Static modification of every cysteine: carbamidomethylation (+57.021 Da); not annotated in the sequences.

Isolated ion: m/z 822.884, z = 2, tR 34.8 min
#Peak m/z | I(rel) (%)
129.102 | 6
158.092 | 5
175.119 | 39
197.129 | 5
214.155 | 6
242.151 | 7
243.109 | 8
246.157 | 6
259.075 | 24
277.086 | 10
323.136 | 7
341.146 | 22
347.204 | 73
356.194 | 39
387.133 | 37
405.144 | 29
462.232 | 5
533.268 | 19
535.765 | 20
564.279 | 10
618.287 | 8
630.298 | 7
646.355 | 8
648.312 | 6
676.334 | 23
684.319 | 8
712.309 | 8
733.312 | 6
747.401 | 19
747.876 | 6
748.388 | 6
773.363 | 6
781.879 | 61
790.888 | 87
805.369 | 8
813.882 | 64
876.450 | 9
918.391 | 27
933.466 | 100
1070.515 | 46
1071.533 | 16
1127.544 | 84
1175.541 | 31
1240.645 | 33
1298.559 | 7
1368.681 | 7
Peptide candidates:
  EM[Oxidation]QLGHGETIADTAR (very high)
Modifications: oxidation on M2
Formula: C66H109N21O26S
Theoretical neutral mass: 1643.7573 Da
Matched intensity: 77%
Cleavages seen: 13 of 14
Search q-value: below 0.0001
Organism: Paracoccus denitrificans
Fragment assignments: 175.119: y_1+, 246.157: y_2+, 347.204: y_3+, 462.232: y_4+, 533.268: y_5+, 646.355: y_6+, 747.401: y_7+, 876.450: y_8+, 933.466: y_9+, 1070.515: y_10+, 535.765: y_10++, 1127.544: y_11+, 564.279: y_11++, 1240.645: y_12+, 1368.681: y_13+, 277.086: b_2+, 405.144: b_3+, 712.309: b_6+, 1298.559: b_12+, 158.092: y_1-NH3+, 676.334: y_13-NH3++, 259.075: b_2-H2O+, 341.146: b_3-CH4SO+, 387.133: b_3-H2O+, 648.312: b_6-CH4SO+, 684.319: a_6+, 790.888: parent-CH4SO++, 813.882: parent-H2O++, 214.155: int. QL-CO, 242.151: int. QL

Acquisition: The sample was taken from Paracoccus denitrificans PD1222. The protein sample was treated with trypsin for digestion. The measurements were made on Q Exactive.